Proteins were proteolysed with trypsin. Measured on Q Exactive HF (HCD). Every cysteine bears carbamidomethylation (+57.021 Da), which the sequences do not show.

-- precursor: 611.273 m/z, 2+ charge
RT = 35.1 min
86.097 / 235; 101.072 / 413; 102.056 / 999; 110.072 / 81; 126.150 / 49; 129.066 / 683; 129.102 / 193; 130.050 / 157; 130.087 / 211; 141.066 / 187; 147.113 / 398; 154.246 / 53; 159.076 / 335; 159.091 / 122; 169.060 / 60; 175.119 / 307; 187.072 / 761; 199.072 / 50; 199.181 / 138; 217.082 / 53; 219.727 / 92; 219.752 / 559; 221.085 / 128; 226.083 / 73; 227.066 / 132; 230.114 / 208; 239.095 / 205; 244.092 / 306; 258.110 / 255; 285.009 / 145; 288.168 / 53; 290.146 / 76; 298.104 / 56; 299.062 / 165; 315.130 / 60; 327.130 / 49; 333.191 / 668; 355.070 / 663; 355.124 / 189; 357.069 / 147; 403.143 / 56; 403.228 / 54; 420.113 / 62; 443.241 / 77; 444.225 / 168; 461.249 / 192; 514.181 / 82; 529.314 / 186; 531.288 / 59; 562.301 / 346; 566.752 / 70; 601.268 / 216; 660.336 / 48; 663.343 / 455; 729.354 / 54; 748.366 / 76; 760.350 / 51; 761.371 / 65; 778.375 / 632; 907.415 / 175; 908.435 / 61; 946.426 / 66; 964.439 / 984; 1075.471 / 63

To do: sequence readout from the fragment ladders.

The 2+ precursor ion, m/z 611.273, has neutral mass 1220.531 Da.

Stepping through the y ions from the C-terminus, beginning from water plus a proton (19.018):
y1 147.113: +128.095 = K
y2 333.191: +186.078 = W
y3 461.249: +128.058 = Q
y4 562.301: +101.052 = T
y5 663.343: +101.042 = T
y6 778.375: +115.032 = D
y7 907.415: +129.040 = E
y8 964.439: +57.024 = G
What is left from the last y ion to MH+: 257.10 = possibly A + W, or C(+57.02) + P, or E + Q

b ions, from the N-terminus, starting at a proton (1.007):
b? 129.066: +128.059 = possibly Q, or A + G
b? 258.110: +129.044 = E
b? 315.130: +57.020 = G

Together the steps give <gap 128.059>EGEDTTQWK, with each open stretch written as its mass.

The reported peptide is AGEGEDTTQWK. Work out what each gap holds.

128.059: AG, 128.059 by calculation
The whole peptide comes to 1220.531 Da, against 1220.531 measured.

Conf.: 99%
Ions assigned:
- 147.113: y1+
- 333.191: y2+
- 461.249: y3+
- 562.301: y4+
- 663.343: y5+
- 778.375: y6+
- 907.415: y7+
- 964.439: y8+
- 129.066: b2+
- 258.110: b3+
- 315.130: b4+
- 129.102: y1-H2O+
- 130.087: y1-NH3+
- 443.241: y3-H2O+
- 444.225: y3-NH3+
- 946.426: y8-H2O+
- 1075.471: y9-H2O+
- 566.752: y10-H2O++
- 101.072: a2+
- 230.114: a3+
- 159.076: int. GE-CO
- 169.060: int. GE-H2O
- 187.072: int. GE
- 199.072: int. DT-H2O
- 217.082: int. DT
- 226.083: int. GEG-H2O
- 244.092: int. GEG
- 403.143: int. GEDT
- 102.056: imm. E
- 159.091: imm. W